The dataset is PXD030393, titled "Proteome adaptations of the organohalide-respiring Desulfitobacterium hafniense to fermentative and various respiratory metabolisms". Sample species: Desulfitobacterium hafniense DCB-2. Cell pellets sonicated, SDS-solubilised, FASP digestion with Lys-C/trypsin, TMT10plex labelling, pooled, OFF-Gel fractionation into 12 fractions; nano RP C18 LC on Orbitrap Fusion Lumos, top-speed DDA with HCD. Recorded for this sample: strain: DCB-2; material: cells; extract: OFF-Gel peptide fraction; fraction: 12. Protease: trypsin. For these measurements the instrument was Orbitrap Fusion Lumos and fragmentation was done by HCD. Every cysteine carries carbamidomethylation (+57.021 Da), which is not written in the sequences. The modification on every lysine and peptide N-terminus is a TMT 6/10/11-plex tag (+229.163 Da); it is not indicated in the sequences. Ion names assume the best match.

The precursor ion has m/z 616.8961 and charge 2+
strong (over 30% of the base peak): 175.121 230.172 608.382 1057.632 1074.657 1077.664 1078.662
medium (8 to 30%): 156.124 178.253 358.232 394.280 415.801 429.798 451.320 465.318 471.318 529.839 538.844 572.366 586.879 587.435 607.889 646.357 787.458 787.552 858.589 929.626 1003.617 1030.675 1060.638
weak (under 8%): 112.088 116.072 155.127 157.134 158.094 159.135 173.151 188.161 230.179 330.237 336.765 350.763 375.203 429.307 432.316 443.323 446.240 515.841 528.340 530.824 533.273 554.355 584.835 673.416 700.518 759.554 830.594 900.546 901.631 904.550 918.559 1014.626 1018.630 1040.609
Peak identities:
  112.088 immonium R-NH3
  158.094 y1-NH3+
  175.121 y1+
  230.172 cleaved tag
  375.203 y3+
  429.798 b4++
  446.240 y4+
  465.318 b5++
  529.839 b6++
  533.273 y5+
  587.435 b1+
  607.889 parent-H2O++
  608.382 parent-NH3++
  646.357 y6+
  700.518 b2+
  759.554 a3+
  787.552 b3+
  830.594 a4+
  858.589 b4+
  901.631 a5+
  929.626 b5+
What it could be:
1. KLSAAER, 0.99
Mods: only the fixed ones
Elemental formula: C48[13C]8H99N13[15N]2O15
Cleavages seen: 6 of 6
Protein: Prevent-host-death family protein (Dhaf_4491, B8FWJ4)
Organism: Desulfitobacterium hafniense
Observed mass: 1231.778 Da